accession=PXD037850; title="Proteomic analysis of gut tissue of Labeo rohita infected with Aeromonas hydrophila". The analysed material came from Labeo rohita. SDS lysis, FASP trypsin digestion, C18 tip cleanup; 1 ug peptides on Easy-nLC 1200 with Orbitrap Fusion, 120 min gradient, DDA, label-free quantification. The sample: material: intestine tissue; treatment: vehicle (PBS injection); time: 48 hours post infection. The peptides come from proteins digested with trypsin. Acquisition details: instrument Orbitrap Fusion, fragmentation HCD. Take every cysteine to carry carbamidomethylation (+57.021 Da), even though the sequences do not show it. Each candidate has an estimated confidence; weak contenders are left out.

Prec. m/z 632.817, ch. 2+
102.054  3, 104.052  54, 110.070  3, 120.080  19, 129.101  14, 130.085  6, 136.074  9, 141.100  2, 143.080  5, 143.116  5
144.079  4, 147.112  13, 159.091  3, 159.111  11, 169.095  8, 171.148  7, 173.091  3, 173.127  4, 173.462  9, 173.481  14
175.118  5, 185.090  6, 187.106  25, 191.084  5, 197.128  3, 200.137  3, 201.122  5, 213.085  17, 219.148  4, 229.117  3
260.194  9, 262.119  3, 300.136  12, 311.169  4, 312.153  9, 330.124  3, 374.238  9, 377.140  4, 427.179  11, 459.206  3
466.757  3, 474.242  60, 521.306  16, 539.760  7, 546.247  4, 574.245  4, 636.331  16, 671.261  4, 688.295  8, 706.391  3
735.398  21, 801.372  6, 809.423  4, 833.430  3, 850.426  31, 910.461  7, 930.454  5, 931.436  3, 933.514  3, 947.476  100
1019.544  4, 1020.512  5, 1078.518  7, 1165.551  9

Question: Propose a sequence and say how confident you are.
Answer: VSMPDVDFNLK [near certain]

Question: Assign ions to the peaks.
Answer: {"147.112": "y1", "260.194": "y2", "374.238": "y3", "521.306": "y4", "636.331": "y5", "735.398": "y6", "850.426": "y7", "947.476": "y8", "474.242": "y8²⁺", "1078.518": "y9", "539.760": "y9²⁺", "1165.551": "y10", "187.106": "b2", "129.101": "y1-H2O", "130.085": "y1-NH3", "930.454": "y8-NH3", "169.095": "b2-H2O", "300.136": "b3-H2O", "159.111": "a2", "185.090": "internal PD-CO", "213.085": "internal PD", "262.119": "internal FN", "312.153": "internal PDV", "377.140": "internal DFN", "427.179": "internal PDVD", "574.245": "internal PDVDF", "104.052": "imm. M", "120.080": "imm. F"}